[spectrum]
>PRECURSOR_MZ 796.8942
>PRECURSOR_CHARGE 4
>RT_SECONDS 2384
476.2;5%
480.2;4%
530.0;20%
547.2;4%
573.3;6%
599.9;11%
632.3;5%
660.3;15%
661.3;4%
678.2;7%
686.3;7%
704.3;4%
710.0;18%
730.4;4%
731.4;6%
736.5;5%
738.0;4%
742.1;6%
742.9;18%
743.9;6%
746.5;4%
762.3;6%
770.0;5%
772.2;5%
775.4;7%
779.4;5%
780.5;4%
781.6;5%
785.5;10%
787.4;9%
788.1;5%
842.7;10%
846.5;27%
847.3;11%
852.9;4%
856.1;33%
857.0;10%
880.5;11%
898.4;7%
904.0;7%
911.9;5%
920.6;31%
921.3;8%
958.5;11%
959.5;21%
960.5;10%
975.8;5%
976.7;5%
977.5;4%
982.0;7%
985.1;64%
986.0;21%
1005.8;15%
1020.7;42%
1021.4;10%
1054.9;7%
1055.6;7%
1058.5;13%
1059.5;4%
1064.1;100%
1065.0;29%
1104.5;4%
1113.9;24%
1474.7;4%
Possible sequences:
  VAAAYAIADLVSAEELNEDYVMPSPFDKR (confidence 99%)
Modifications: none
Theoretical neutral mass: 3183.5434 Da
Precursor mass error: +1.3 ppm
Explained intensity: 58%
Neutral mass: 3183.548 Da
Order not fixed by the main ion series: V1-A2, A3-Y5, A6-I7, A8-L10, L16-R29
Matched peaks: 476.2 [b5]; 530.0 [b11 2+ or y9-H2O 2+]; 632.3 [a7]; 660.3 [b7]; 661.3 [b7 isotope]; 710.0 [y18 3+]; 738.0 [b15 2+]; 785.5 [b16-H2O 2+]; 842.7 [y22 3+ or b17-H2O 2+]; 846.5 [y7 or b9]; 856.1 [y14 2+]; 920.6 [y15 2+]; 959.5 [b10]; 985.1 [y16 2+]; 1005.8 [y27 3+]; 1020.7 [y17 2+]; 1058.5 [b11]; 1064.1 [y18 2+]; 1113.9 [y19 2+]; 1474.7 [b15]

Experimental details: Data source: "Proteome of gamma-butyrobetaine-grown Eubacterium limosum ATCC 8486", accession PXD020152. Taxonomy: Eubacterium limosum. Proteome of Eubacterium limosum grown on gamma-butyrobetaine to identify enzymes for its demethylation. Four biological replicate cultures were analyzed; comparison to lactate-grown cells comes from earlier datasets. The sample: strain: ATCC 8486; genome: CP019962.1; material: cells; treatment: gamma-butyrobetaine as growth substrate; dose: 50 mM; medium: defined anaerobic low salt medium. Proteolysis was carried out with trypsin. Source instrument: Orbitrap Fusion. Low-resolution MS/MS; allow 0.5 m/z on fragment masses.